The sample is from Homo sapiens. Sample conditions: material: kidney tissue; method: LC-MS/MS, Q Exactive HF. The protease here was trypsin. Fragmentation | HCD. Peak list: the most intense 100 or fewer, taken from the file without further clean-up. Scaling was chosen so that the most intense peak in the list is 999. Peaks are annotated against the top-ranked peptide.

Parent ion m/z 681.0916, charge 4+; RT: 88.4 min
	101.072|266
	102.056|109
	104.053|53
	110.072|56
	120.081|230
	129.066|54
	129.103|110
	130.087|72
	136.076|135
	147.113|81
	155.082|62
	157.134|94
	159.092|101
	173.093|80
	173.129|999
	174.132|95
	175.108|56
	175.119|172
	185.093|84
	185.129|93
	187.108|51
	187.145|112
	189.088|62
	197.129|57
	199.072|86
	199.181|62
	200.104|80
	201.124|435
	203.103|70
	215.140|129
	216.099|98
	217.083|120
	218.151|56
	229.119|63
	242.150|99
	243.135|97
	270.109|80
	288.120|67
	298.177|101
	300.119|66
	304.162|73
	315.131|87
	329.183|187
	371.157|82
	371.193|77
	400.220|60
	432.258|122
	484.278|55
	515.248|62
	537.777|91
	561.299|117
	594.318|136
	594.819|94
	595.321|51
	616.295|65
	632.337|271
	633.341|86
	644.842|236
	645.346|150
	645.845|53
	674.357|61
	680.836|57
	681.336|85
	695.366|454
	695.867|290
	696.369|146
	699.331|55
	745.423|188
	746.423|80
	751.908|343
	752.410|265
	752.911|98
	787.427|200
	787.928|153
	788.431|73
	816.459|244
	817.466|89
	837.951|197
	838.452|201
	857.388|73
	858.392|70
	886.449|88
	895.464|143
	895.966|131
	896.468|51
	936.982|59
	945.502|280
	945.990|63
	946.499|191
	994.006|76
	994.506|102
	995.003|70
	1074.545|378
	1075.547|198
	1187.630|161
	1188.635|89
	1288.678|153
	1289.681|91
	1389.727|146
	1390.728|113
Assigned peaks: 175.119 is y1, 304.162 is y2, 432.258 is y3, 561.299 is y4, 632.337 is y5, 745.423 is y6, 816.459 is y7, 945.502 is y8, 1074.545 is y9, 537.777 is y9(2+), 1187.630 is y10, 594.318 is y10(2+), 1288.678 is y11, 644.842 is y11(2+), 1389.727 is y12, 695.366 is y12(2+), 751.908 is y13(2+), 787.427 is y14(2+), 837.951 is y15(2+), 895.464 is y16(2+), 945.990 is y17(2+), 201.124 is b2, 329.183 is b3, 400.220 is b4, 515.248 is b5, 616.295 is b6, 936.982 is y17-18(2+), 994.006 is y18-18(2+), 994.506 is y18-17(2+), 699.331 is b7-18, 173.129 is a2, 155.082 is int TA-18, 157.134 is int AL-28, 173.093 is int TA, 175.108 is int TT-28, 185.093 is int TT-18, 185.129 is int AL, 187.145 is int LT-28, 189.088 is int DT-28, 197.129 is int LT-18, 199.072 is int DT-18, 200.104 is int QA, 203.103 is int TT, 215.140 is int LT, 216.099 is int TN, 217.083 is int DT, 242.150 is int LQ, 243.135 is int LE, 270.109 is int ADT-18, 288.120 is int ADT, 315.131 is int QAD, 101.072 is imm. Q, 102.056 is imm. E, 174.132 is a2 iso1, 594.819 is y10(2+) iso1, 595.321 is y10(2+) iso2, 633.341 is y5 iso1, 645.346 is y11(2+) iso1, 645.845 is y11(2+) iso2, 695.867 is y12(2+) iso1, 696.369 is y12(2+) iso2, 746.423 is y6 iso1, 752.410 is y13(2+) iso1, 752.911 is y13(2+) iso2, 787.928 is y14(2+) iso1, 788.431 is y14(2+) iso2, 817.466 is y7 iso1, 838.452 is y15(2+) iso1, 895.966 is y16(2+) iso1, 896.468 is y16(2+) iso2, 946.499 is y8 iso1, 995.003 is y18-17(2+) iso1, 1075.547 is y9 iso1, 1188.635 is y10 iso1, 1289.681 is y11 iso1, 1390.728 is y12 iso1
Peptide: SLQADTTNTDTALTTLEEALAEKER
Confidence: 99%
PTMs: none
Chemical formula: C112H189N31O47
Intensity explained: 85%
Backbone bonds with an ion: 22 of 24
Taxon: Homo sapiens
Observed mass: 2720.337 Da